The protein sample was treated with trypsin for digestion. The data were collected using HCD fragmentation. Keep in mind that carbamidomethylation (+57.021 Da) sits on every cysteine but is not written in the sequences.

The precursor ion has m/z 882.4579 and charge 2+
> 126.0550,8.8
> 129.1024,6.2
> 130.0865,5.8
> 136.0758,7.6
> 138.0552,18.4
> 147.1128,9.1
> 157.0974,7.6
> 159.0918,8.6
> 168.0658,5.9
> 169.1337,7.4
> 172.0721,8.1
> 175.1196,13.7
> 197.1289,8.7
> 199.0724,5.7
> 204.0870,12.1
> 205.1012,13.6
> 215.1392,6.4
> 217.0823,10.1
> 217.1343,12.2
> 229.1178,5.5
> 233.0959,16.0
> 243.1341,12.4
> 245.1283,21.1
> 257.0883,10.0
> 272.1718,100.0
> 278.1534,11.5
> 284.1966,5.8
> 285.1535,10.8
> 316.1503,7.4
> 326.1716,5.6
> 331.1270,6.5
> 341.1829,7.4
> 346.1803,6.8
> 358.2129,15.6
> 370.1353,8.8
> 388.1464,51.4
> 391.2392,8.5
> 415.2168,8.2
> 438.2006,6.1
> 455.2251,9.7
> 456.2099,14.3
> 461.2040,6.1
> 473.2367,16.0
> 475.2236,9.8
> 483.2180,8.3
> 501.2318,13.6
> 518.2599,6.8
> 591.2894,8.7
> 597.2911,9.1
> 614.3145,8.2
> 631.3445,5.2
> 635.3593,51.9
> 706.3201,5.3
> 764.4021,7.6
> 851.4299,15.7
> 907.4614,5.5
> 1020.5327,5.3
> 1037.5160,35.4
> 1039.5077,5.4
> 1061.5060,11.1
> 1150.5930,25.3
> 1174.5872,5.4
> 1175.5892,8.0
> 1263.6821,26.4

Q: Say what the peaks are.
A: 635.3593 y5, 388.1464 b4, 1037.5160 y8, 1263.6821 y10, 1150.5930 y9, 473.2367 a5, 851.4299 y7, 358.2129 int PFI, 501.2318 b5, 278.1534 y2, 285.1535 int NGI, 217.0823 b2, 147.1128 y1, 597.2911 b6-NH3, 370.1353 b4-H2O, 159.0918 immonium W, 391.2392 y3, 483.2180 b5-H2O, 614.3145 b6, 764.4021 y6, 331.1270 b3, 129.1024 y1-H2O, 461.2040 int SEPF, 130.0865 y1-NH3, 284.1966 int GIL, 199.0724 b2-H2O

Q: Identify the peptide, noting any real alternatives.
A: DTNGILIWSEPFIMK (confidence 0.99)
Probably co-isolated: TMLELINQLDGFDPR, 2+, precursor 881.45. Ions: 175.1196 y1, 233.0959 b2, 272.1718 y2, 346.1803 b3, 475.2236 b4, 591.2894 y5, 706.3201 y6, 1061.5060 y9, 1174.5872 y10